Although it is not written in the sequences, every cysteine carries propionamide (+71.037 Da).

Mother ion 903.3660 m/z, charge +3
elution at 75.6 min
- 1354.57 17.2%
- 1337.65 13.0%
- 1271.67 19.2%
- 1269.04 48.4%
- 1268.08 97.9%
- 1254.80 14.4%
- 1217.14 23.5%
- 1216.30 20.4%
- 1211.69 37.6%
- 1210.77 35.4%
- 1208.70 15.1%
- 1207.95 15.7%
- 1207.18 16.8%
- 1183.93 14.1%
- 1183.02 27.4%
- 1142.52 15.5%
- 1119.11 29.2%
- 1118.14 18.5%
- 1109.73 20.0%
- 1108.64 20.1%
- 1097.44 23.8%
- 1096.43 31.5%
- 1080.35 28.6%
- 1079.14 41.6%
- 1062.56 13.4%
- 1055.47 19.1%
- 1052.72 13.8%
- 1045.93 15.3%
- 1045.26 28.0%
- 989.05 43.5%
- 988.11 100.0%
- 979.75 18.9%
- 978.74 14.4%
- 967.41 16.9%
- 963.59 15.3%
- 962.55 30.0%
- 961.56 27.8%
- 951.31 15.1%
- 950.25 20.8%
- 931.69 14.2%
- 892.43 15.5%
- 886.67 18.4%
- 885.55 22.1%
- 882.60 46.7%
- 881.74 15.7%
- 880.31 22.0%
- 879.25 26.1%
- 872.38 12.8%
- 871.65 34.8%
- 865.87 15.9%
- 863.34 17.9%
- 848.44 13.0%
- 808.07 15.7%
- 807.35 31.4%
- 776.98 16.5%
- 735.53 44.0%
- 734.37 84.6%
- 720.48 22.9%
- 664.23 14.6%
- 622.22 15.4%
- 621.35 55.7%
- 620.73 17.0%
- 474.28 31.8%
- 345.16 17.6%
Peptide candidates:
- YNEEDNMAEEEDMM[Oxidation]NLLM[Oxidation]EGIR - very likely, 90%
- YNEEDNMAEEEDM[Oxidation]MNLLM[Oxidation]EGIR - long shot, 5%
These differ only in where the modification sits.
Modified residues: oxidation on M14 and oxidation on M18 | Mass error: +0.1 ppm | Matched intensity: 38% | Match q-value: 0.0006 | Source protein: Valine--tRNA ligase (valS, Q180A1) | Protein positions: 719-740 | Organism: Clostridioides difficile
Fragment matches, taking the likeliest candidate: 988.11: b16^2, 734.37: y6, 621.35: y5, 1210.77: b20^2, 871.65: y14^2, 474.28: y4, 1096.43: b9, 807.35: y13^2, 961.56: y8, 1097.44: b9 M+1, 1216.30: y20^2, 1108.64: y9, 1118.14: b18^2, 345.16: y3, 1354.57: y11 or b11, 967.41: b8, 1207.18: y20-18^2, 1142.52: y19-18^2, 622.22: y5 M+1, 931.69: b15^2, 1337.65: y11-17

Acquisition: Source organism: Clostridioides difficile 630. Sample details: strain: 630Δerm; material: cells; extract: cytosolic protein fraction; medium: brain heart infusion (BHI) complex medium; time: late exponential phase; internal standard: 15N-labelled cells grown on 15N-CDCM. The digestion used trypsin. Instrument: LTQ Orbitrap Velos, CID. Expect fragment mass errors of up to 0.5 m/z.